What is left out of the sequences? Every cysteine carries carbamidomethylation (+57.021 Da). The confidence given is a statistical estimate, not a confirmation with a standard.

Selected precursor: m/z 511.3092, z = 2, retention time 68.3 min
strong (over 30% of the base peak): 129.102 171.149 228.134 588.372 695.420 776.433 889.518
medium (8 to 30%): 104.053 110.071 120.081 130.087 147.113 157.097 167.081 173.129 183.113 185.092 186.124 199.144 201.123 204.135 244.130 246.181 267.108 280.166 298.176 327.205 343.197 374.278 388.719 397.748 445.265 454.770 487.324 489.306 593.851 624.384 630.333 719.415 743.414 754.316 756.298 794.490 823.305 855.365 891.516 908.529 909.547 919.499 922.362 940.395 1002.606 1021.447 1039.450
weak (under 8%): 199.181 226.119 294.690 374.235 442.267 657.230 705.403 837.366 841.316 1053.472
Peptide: INVAHLGLGK
Confidence: 99%
Other contenders: none
Elemental formula: C46H80N14O12
Precursor error: -4.1 ppm
Explained intensity: 31%
Protein match: Large ribosomal subunit protein bL25 (rplY, A0A414LI98)
Species: Bacteroides intestinalis
Measured neutral mass: 1020.604 Da
Order not fixed by the main ion series: none
Peak labels:
| m/z | ion |
|---|---|
| 110.071 | Imm-H |
| 129.102 | y1-H2O |
| 130.087 | y1-NH3 |
| 147.113 | y1 |
| 186.124 | y2-H2O |
| 204.135 | y2 |
| 228.134 | b2 |
| 327.205 | b3 |
| 374.235 | y4 |
| 397.748 | y8^2 |
| 454.770 | y9^2 |
| 487.324 | y5 |
| 624.384 | y6 |
| 695.420 | y7 |
| 705.403 | b7 |
| 794.490 | y8 |
| 908.529 | y9 |

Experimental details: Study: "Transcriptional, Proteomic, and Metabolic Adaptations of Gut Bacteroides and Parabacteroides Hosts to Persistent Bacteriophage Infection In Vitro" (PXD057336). Protease used: trypsin. How were the spectra acquired? On Orbitrap Exploris 480, using HCD.